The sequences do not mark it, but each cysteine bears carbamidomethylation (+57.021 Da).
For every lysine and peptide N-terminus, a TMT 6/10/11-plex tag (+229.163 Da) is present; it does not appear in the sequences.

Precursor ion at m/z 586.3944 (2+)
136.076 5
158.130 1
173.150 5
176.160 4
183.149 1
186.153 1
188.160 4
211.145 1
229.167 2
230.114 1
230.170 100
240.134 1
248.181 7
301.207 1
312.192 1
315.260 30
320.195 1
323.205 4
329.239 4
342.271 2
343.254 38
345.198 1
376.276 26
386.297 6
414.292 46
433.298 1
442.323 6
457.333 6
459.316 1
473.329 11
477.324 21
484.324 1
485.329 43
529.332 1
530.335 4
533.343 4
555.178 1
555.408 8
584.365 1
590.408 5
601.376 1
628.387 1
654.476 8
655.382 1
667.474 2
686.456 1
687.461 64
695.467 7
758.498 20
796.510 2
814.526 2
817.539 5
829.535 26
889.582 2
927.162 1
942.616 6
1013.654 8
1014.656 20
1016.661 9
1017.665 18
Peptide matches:
  IAAPLTK (prob. 0.80)
  LAAPLTK (prob. 0.15)
These differ only by I and L, which have the same mass.
Marked peaks (best match): [(183.149, "internal-PL-CO"), (211.145, "internal-PL"), (230.170, "cleaved tag"), (240.134, "internal-AAP"), (312.192, "internal-PLT"), (315.260, "a1"), (343.254, "b1"), (376.276, "y1"), (386.297, "a2"), (414.292, "b2"), (457.333, "a3"), (459.316, "y2-H2O"), (477.324, "y2"), (485.329, "b3"), (590.408, "y3"), (667.474, "a5"), (687.461, "y4"), (695.467, "b5"), (758.498, "y5"), (796.510, "b6"), (829.535, "y6")]

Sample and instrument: The biological source of the sample is Homo sapiens. Experimental condition: material: lung tissue; clinical group: never-smoker lung adenocarcinoma without EGFR or ALK alteration; extract: tryptic peptides, high-pH reversed-phase fraction, global proteome; fraction: 23. Digestion: trypsin. Mass spectrometer: Q Exactive. Fragmentation method: HCD.